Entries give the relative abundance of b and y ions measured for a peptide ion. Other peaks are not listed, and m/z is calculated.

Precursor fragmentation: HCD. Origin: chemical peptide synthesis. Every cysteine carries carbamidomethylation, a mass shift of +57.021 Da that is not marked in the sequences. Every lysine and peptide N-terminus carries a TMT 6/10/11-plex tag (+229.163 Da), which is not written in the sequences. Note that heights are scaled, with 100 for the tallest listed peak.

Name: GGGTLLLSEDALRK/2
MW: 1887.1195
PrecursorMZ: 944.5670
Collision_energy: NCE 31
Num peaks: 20
287.1917 9 b1
344.2131 7 b2
376.2757 66 y1
401.2346 6 b3
502.2823 14 b4
615.3663 29 b5
716.4980 100 y4
728.4504 35 b6
756.9328 23 b13^2
801.4749 5 y13^2
831.5250 20 y5
841.5345 19 b7
928.5665 9 b8
960.5676 7 y6
1047.5996 25 y7
1057.6091 11 b9
1160.6836 17 y8
1172.6360 47 b10
1273.7677 7 y9
1512.8583 7 b13

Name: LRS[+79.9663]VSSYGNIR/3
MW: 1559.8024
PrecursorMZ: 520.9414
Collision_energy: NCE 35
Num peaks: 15
175.1190 100 y1
250.1813 98 b2^2
288.2030 42 y2
333.6805 91 b3^2
343.2543 12 b1
402.2459 9 y3
426.7307 7 b5^2
459.2674 88 y4
499.3554 7 b2
622.3307 70 y5
637.3106 35 b9^2
693.8527 7 b10^2
709.3628 76 y6
796.3948 78 y7
895.4632 46 y8

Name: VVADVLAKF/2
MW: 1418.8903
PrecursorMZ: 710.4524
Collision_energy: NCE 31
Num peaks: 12
329.2386 83 b1
428.3070 51 b2
594.3813 44 y3
614.3711 91 b4
627.9129 82 b8^2
707.4653 36 y4
713.4395 40 b5
806.5338 100 y5
897.5607 27 b7
921.5607 33 y6
992.5978 59 y7
1091.6663 81 y8

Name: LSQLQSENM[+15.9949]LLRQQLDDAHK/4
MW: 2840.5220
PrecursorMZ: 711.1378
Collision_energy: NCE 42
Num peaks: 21
257.1710 60 y2^2
292.6895 14 y3^2
343.2543 24 b1
350.2030 6 y4^2
376.2757 100 y1
407.7165 2 y5^2
430.2863 24 b2
513.3347 29 y2
558.3448 80 b3
584.3718 20 y3
671.4290 31 b4
699.3987 12 y4
726.9097 4 y10^2
783.4517 3 y11^2
799.4875 13 b5
814.4257 6 y5
829.9585 1 b12^2
886.5195 4 b6
927.5097 4 y6
1015.5621 3 b7
1129.6051 2 b8

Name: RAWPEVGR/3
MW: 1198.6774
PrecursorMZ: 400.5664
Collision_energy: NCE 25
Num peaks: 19
175.1190 28 y1
193.6393 23 b1^2
229.1579 19 b2^2
232.1404 10 y2
279.1557 56 y5^2
322.1975 29 b3^2
331.2088 49 y3
370.7239 7 b4^2
372.1954 2 y6^2
435.2452 67 b5^2
457.3084 3 b2
460.2514 34 y4
484.7794 20 b6^2
513.2901 36 b7^2
557.3042 100 y5
643.3878 4 b3
743.3835 12 y6
814.4206 6 y7
869.4831 5 b5

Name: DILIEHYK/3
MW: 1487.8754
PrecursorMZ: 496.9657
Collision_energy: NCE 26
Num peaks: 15
338.7026 72 y3^2
345.1971 4 b1
376.2757 43 y1
403.2239 17 y4^2
458.2812 9 b2
459.7660 6 y5^2
475.7791 79 b6^2
539.3391 100 y2
557.3107 15 b7^2
571.3653 41 b3
572.8500 6 y7^2
676.3979 26 y3
684.4493 34 b4
805.4406 9 y4
813.4919 74 b5

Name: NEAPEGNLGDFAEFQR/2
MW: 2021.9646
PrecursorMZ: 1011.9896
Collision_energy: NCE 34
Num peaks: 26
175.1190 21 y1
303.1775 4 y2
344.2131 32 b1
450.2459 25 y3
473.2557 100 b2
544.2928 96 b3
579.2885 7 y4
641.3456 4 b4
650.3256 7 y5
770.3882 21 b5
797.3940 82 y6
827.4097 7 b6
912.4210 4 y7
941.4526 14 b7
969.4424 11 y8
1054.5366 11 b8
1082.5265 7 y9
1196.5695 4 y10
1226.5851 32 b10
1253.5909 21 y11
1373.6534 4 b11
1444.6906 4 b12
1479.6863 50 y13
1550.7234 14 y14
1573.7332 4 b13
1679.7660 4 y15

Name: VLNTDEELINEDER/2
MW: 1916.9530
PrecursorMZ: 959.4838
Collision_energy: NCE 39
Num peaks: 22
175.1190 32 y1
304.1616 100 y2
329.2386 51 b1
419.1885 9 y3
442.3227 22 b2
548.2311 4 y4
556.3656 16 b3
657.4133 6 b4
662.2740 9 y5
772.4402 26 b5
775.3581 5 y6
888.4421 13 y7
901.4828 12 b6
1017.4847 8 y8
1030.5254 27 b7
1143.6095 16 b8
1146.5273 23 y9
1256.6936 7 b9
1261.5543 4 y10
1362.6019 6 y11
1476.6449 7 y12
1589.7289 13 y13

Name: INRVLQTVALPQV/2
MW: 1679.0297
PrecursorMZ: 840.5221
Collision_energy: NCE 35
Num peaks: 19
246.1448 12 y2
343.1976 74 y3
343.2543 6 b1
456.2816 6 y4
477.3083 4 b6^2
527.8322 18 b7^2
577.3664 40 b8^2
612.3771 4 y11^2
612.8849 100 b9^2
613.3983 83 b3
669.4269 33 b10^2
717.9533 3 b11^2
781.9826 3 b12^2
825.5508 3 b5
953.6094 3 b6
1054.6571 4 b7
1153.7255 8 b8
1224.7626 24 b9
1337.8467 28 b10

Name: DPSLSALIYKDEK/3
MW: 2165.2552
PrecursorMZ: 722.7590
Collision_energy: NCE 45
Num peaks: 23
345.1971 100 b1
376.2757 32 y1
442.2499 5 b2
505.3183 38 y2
529.2819 18 b3
570.8369 5 y5^2
620.3453 19 y3
642.3660 16 b4
683.9210 2 y7^2
719.4395 2 y8^2
729.3980 23 b5
762.9555 2 y9^2
800.4351 34 b6
819.4976 3 y10^2
831.4794 3 b11^2
911.5400 5 y12^2
913.5192 24 b7
977.6031 8 y4
1026.6033 10 b8
1140.6665 11 y5
1189.6666 2 b9
1253.7506 5 y6
1366.8346 3 y7

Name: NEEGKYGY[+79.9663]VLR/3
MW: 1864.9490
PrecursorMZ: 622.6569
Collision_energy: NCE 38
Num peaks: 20
175.1190 100 y1
288.2030 12 y2
344.2131 23 b1
387.2714 4 y3
473.2557 26 b2
508.7925 39 b5^2
590.3242 81 b6^2
602.2983 29 b3
604.3255 5 y7^2
618.8349 62 b7^2
630.3011 4 y4
632.8362 36 y8^2
659.3198 5 b4
687.3226 14 y5
697.3575 14 y9^2
740.3497 71 b8^2
761.8788 13 y10^2
789.8839 47 b9^2
846.4260 72 b10^2
850.3859 14 y6

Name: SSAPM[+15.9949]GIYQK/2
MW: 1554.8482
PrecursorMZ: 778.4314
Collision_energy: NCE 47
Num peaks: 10
317.2022 59 b1
376.2757 38 y1
404.2343 100 b2
475.2714 66 b3
504.3343 34 y2
572.3242 8 b4
667.3976 31 y3
776.3810 4 b6
780.4817 4 y4
837.5032 13 y5

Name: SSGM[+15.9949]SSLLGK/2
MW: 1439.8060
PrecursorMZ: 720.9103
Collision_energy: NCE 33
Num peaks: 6
317.2022 40 b1
404.2343 20 b2
433.2972 100 y2
546.3813 40 y3
746.4974 40 y5
833.5294 40 y6

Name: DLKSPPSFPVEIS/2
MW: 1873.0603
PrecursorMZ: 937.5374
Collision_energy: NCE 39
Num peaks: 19
106.0499 7 y1
219.1339 6 y2
345.1971 37 b1
348.1765 2 y3
458.2812 12 b2
544.2977 6 y5
548.8420 11 b6^2
592.3580 100 b7^2
665.8922 81 b8^2
691.3661 2 y6
714.4186 21 b9^2
763.9528 17 b10^2
815.5391 33 b3
828.4741 11 b11^2
902.5712 30 b4
972.5037 4 y9
999.6239 3 b5
1183.7087 8 b7
1330.7771 7 b8